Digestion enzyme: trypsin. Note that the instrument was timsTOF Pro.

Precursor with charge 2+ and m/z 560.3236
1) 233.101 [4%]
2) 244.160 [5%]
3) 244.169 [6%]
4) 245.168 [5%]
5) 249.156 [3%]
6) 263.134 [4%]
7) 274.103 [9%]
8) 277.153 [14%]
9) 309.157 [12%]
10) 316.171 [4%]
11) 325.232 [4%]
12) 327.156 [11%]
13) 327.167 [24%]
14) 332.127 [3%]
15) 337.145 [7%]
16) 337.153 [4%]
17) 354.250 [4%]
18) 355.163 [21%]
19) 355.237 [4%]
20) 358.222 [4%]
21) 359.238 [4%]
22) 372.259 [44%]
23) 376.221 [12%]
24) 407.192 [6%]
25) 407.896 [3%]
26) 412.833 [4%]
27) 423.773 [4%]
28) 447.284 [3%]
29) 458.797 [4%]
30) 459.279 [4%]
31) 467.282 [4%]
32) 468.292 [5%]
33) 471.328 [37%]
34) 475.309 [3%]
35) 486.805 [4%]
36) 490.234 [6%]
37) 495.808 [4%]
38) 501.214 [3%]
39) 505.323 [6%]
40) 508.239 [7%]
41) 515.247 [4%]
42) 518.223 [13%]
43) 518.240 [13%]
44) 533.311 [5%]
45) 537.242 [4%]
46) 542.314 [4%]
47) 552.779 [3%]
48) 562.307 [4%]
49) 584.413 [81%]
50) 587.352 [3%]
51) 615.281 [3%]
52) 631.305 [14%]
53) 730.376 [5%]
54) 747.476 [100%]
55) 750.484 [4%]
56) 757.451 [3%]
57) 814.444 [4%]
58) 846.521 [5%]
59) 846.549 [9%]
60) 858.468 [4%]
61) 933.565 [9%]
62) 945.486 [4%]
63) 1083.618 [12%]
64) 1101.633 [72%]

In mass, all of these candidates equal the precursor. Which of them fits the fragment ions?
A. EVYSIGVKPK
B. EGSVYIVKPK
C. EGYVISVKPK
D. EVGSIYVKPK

B. Number of matched b and y ions: 4 for A, 10 for B, 5 for C and 5 for D.

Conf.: very high, 99%
Peak labels: 244.169 (y2), 274.103 (b3), 277.153 (int YI), 354.250 (y3-H2O), 355.163 (b4-H2O), 355.237 (y3-NH3), 372.259 (y3), 376.221 (int VYI), 407.192 (int GSVY), 423.773 (y7++), 471.328 (y4), 486.805 (y9-H2O++), 495.808 (y9++), 518.223 (b5-H2O), 584.413 (y5), 631.305 (b6-H2O), 730.376 (b7-H2O), 747.476 (y6), 846.549 (y7), 858.468 (b8-H2O), 933.565 (y8)